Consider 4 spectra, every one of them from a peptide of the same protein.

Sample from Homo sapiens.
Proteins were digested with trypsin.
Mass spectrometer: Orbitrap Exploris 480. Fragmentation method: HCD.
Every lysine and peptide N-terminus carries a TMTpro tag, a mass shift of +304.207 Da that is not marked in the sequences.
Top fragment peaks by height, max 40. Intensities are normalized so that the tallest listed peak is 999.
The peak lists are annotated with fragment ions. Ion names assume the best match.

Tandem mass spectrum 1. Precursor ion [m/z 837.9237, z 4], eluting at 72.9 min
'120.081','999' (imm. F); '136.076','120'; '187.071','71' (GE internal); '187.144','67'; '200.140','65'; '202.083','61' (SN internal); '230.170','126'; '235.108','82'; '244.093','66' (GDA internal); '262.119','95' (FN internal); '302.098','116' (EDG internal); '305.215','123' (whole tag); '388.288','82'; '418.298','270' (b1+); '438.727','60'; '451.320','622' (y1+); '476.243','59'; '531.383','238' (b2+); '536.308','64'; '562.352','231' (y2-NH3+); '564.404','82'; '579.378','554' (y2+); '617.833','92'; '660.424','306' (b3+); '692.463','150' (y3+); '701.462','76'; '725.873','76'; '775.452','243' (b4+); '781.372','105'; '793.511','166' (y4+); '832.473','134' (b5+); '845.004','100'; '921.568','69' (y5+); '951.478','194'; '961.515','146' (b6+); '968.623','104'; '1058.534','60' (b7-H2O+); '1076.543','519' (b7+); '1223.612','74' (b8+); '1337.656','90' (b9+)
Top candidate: LLEDGEDFNLGDALDSSNSMQTIQK - 0.99

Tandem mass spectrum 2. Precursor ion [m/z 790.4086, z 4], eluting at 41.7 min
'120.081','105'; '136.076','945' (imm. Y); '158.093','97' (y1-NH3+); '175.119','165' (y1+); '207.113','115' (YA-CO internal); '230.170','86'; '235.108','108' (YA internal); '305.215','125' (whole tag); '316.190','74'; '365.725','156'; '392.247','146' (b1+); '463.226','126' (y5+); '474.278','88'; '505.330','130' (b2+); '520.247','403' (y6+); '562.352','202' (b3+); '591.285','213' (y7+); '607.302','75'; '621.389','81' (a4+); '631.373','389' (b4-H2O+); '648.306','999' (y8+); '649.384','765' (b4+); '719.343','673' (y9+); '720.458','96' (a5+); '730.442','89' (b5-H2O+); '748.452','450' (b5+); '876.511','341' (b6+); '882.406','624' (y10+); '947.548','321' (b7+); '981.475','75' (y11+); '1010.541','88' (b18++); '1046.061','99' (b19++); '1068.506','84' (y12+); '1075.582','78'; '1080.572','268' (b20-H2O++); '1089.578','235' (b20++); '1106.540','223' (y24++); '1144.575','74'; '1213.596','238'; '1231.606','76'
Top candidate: SLGSVQAPSYGARPVSSAASVYAGAGGSGSR - 0.99

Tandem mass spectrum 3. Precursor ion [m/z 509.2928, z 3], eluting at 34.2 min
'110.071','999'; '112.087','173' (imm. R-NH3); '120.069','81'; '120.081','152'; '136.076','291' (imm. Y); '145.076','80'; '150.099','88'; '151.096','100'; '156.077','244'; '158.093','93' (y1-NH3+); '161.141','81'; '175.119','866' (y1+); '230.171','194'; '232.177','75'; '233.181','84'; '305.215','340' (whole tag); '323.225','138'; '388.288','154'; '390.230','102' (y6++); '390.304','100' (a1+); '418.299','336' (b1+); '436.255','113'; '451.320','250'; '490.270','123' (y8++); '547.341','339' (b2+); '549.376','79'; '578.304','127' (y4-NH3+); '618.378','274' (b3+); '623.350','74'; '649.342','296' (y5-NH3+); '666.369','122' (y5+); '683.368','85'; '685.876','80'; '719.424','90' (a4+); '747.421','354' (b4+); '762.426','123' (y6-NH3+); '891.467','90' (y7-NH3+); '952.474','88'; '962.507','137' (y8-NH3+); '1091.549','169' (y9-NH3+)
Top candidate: LEAEIATYRR - 0.99

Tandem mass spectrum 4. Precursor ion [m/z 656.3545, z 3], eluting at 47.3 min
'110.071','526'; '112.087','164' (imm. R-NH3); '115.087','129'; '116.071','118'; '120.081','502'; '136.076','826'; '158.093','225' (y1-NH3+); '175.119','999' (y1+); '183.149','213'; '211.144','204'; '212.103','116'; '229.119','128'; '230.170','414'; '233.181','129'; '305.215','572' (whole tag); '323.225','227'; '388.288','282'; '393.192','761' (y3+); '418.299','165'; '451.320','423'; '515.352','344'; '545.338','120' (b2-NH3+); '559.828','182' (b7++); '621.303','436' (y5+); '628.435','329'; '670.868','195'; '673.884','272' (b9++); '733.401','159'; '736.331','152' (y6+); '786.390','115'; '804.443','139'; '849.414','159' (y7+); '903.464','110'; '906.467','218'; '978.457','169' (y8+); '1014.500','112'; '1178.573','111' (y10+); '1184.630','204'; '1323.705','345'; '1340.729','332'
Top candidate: RTVQSLEIDLDSMR - 0.99

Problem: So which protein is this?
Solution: Keratin, type I cytoskeletal 18 (KRT18, P05783).

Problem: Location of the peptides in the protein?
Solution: SLGSVQAPSYGARPVSSAASVYAGAGGSGSR (15-45), RTVQSLEIDLDSMR (301-314), LEAEIATYRR (373-382), LLEDGEDFNLGDALDSSNSMQTIQK (383-407).

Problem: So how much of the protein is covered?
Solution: They cover 80 of 430 residues (19%).